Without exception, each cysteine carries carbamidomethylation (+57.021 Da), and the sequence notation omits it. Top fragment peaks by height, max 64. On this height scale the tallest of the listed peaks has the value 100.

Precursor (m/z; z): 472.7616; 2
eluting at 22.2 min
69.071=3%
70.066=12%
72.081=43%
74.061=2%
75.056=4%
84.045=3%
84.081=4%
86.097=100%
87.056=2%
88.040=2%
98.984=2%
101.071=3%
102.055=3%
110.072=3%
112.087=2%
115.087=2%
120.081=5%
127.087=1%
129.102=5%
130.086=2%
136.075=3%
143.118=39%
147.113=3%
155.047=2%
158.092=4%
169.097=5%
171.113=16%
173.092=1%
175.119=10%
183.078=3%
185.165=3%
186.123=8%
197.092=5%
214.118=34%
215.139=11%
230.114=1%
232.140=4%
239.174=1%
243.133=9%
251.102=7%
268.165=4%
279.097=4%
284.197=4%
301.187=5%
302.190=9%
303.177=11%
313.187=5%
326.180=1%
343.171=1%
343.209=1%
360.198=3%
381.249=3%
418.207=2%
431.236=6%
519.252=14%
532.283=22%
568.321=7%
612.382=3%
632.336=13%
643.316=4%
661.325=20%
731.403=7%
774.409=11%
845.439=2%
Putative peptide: GIIETAQGR, very strong, 99%
Mods: none
Molecular formula: C39H69N13O14
Monoisotopic mass: 943.5087 Da
Mass error: -0.0 ppm
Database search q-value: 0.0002
Neutral mass: 943.509 Da
What each peak is: {"74.061": "imm. T", "84.045": "imm. E-H2O", "86.097": "imm. L/I", "101.071": "imm. Q", "102.055": "imm. E", "112.087": "imm. R-NH3", "143.118": "a2", "158.092": "y1-NH3", "171.113": "b2", "173.092": "TA internal", "175.119": "y1", "215.139": "IE-CO internal", "232.140": "y2", "243.133": "IE internal", "284.197": "b3", "343.171": "y3-NH3", "360.198": "y3", "431.236": "y4", "532.283": "y5", "643.316": "y6-H2O", "661.325": "y6", "774.409": "y7"}

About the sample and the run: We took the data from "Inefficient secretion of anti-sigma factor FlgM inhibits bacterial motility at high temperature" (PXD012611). The sample comes from Escherichia coli. Sample details: run type: fraction series; material: cells; pool: peptides of all growth temperatures (37°C and 42°C); extract: high pH reversed-phase peptide fraction. Enzyme: trypsin. Data were collected on Q Exactive.